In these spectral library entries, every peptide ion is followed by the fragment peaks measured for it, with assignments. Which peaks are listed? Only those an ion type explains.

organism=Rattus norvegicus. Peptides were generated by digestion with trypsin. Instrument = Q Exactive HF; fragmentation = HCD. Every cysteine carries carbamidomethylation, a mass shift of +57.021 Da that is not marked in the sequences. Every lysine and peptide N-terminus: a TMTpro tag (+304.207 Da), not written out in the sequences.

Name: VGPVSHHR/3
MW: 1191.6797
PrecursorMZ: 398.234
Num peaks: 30
155.0818 5 int(GP)
157.1086 2 y1-H2O
158.0925 5 y1-NH3
169.1339 6 int(PV-CO)
175.1192 41 y1
197.1034 3 int(SH-CO)
197.1285 1 int(PV)
225.0982 7 int(SH)
225.1223 5 y3 2+
247.1303 2 int(HH-CO)
275.1253 7 int(HH)
294.1675 2 y2-H2O
295.1512 13 y2-NH3
305.2144 18 cleaved tag
312.1779 17 y2
344.1471 5 int(SHH-H2O)
362.1573 3 int(SHH)
376.2878 14 a1
404.2827 28 b1
432.2097 3 y3-NH3
449.2368 10 y3
461.3044 100 b2
518.2587 2 y4-H2O
519.2426 4 y4-NH3
536.2691 27 y4
629.4305 4 a4
635.3384 10 y5
657.4257 3 b4
732.3885 2 y6
789.4118 4 y7
P(correct): 0.99

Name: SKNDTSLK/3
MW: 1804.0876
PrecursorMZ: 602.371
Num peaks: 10
305.2144 77 cleaved tag
364.2521 8 a1
392.2469 26 b1
451.3203 100 y1
527.3132 34 b4 2+
564.4048 19 y2
651.4363 20 y3
752.4843 37 y4
867.5103 9 y5
981.5500 8 y6
P(correct): 0.99